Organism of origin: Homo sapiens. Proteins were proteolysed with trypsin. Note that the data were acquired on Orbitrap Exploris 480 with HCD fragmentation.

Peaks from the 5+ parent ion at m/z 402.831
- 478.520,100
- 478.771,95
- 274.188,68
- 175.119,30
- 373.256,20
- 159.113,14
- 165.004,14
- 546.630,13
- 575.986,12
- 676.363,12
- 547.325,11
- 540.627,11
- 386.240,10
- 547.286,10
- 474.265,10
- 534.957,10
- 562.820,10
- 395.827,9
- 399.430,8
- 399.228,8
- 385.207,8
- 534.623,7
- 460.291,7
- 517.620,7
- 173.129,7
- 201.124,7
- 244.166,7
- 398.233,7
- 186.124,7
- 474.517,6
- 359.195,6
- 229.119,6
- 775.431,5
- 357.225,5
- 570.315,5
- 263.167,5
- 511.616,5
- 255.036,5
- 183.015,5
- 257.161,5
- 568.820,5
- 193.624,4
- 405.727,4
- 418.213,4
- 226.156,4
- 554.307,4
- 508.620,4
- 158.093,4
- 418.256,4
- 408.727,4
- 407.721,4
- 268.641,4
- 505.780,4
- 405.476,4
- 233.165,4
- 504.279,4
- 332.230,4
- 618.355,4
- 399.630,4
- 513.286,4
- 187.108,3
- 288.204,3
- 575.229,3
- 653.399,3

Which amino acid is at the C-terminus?
R, arginine.

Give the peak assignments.
175.119 y1 | 274.188 y2 | 373.256 y3 | 460.291 y4 | 547.325 y5 | 676.363 y6 | 775.431 y7 | 575.986 y15^3+ | 408.727 b7^2+ | 505.780 b9^2+ | 554.307 b10^2+ | 618.355 b11^2+ | 517.620 b14^3+ | 546.630 b15^3+ | 158.093 y1-NH3 | 257.161 y2-NH3 | 399.430 prec-NH3^5+ | 399.630 prec-NH3^5+ isotope

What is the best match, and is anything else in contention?
VGKNNFRPPPKVESSVVR (almost certain, 99%)

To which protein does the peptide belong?
Dimethyladenosine transferase (DIMT1, Q9UNQ2), residues 191 to 208.

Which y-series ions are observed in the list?
y1, y2, y3, y4, y5, y6, y7 and y15.